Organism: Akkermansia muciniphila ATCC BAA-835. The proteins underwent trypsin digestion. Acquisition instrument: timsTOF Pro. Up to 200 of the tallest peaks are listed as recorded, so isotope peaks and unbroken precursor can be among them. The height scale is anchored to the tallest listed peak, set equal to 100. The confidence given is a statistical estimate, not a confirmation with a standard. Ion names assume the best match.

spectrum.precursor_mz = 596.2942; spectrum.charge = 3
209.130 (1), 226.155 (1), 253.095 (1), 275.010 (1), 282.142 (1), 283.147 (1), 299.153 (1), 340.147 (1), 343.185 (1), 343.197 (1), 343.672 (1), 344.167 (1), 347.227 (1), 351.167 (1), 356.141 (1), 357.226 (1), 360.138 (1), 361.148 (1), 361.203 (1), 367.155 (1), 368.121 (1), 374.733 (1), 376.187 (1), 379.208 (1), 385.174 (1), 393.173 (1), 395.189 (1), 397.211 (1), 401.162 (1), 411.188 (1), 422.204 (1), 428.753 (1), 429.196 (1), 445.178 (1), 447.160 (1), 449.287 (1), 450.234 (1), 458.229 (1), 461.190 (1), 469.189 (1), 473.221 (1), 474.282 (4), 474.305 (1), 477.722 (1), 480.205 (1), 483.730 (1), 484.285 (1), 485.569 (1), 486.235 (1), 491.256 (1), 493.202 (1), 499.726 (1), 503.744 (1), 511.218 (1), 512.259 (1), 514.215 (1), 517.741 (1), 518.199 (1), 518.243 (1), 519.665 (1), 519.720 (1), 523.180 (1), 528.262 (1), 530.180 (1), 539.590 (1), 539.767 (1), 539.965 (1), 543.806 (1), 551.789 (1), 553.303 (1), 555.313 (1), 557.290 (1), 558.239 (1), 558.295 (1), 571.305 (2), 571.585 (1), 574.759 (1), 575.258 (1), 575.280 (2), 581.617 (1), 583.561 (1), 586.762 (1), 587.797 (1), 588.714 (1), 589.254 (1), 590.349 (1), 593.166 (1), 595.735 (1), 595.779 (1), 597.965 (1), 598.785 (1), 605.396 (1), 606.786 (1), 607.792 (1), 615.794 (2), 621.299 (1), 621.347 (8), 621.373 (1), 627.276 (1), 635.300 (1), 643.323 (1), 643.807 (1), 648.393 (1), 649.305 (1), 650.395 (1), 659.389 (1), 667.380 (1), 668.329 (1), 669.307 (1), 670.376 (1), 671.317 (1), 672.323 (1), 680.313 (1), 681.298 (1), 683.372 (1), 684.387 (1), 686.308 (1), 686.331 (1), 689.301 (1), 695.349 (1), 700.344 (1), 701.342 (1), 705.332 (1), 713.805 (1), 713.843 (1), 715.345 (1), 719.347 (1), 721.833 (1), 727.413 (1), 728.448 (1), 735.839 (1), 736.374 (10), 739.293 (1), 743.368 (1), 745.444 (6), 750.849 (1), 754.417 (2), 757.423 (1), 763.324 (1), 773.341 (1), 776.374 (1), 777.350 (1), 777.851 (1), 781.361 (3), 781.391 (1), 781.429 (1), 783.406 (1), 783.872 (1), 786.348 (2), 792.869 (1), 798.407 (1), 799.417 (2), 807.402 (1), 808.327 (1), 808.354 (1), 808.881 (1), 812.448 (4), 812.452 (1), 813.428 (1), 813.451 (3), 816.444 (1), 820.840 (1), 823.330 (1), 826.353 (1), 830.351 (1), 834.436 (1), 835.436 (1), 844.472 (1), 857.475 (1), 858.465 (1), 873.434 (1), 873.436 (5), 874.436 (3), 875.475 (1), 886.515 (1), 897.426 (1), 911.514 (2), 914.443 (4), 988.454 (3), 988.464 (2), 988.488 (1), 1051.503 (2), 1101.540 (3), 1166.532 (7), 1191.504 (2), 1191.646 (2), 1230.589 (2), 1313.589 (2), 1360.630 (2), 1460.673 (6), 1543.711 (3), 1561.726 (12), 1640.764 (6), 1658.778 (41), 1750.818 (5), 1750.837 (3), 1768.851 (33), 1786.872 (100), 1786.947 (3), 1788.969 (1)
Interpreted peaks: 361.203 [y2 +WR], 474.282 [y3 +L], 621.347 [y4 +F], 736.374 [y5 +D], 873.436 [y6 +H], 988.464 [y7 +D], 1101.540 [y8 +L], 1230.589 [y9 +E], 615.794 [y9 2+], 680.313 [y10 2+ +E], 1460.673 [y11 +T], 1561.726 [y12 +T], 781.361 [y12 2+], 1658.778 [y13 +P], 226.155 [b2 +KP], 557.290 [b5 +TTE], 686.331 [b6 +E], 343.672 [b6 2+], 799.417 [b7 +L], 914.443 [b8 +D], 1051.503 [b9 +H], 1166.532 [b10 +D], 1313.589 [b11 +F], 713.843 [b12 2+ +L], 343.185 [y2-H2O], 344.167 [y2-NH3], 719.347 [y5-NH3], 606.786 [y9-H2O 2+], 671.317 [y10-H2O 2+], 721.833 [y11-H2O 2+], 1543.711 [y12-H2O], 1640.764 [y13-H2O], 209.130 [b2-NH3], 668.329 [b6-H2O], 669.307 [b6-NH3], 897.426 [b8-NH3], 517.741 [b9-NH3 2+], 574.759 [b10-H2O 2+], 705.332 [b12-NH3 2+], 1786.872 [precursor], 253.095 [DH internal], 360.138 [TEE internal], 368.121 [DHD internal], 376.187 [DFL internal], 429.196 [PTTE internal], 461.190 [TTEE internal], 473.221 [TEEL internal], 558.239 [PTTEE internal], 558.295 [b5 isotope], 575.258 [b10-H2O 2+ isotope], 874.436 [y6 isotope]
Peptide candidates:
* KPTTEELDHDFLWR, 0.99
Modified residues: none; Formula: C81H119N21O25; Backbone bonds with an ion: 12 of 13; Protein's organism: Akkermansia muciniphila; Residues whose order the peaks leave open: W13-R14
Another precursor seems to contribute: KAEEILAGVQPTVTSIK, 3+, precursor 595.34. Ions: 347.227 [y3], 571.305 [b5], 648.393 [y6], 684.387 [b6], 745.444 [y7], 812.448 [b8], 911.514 [b9]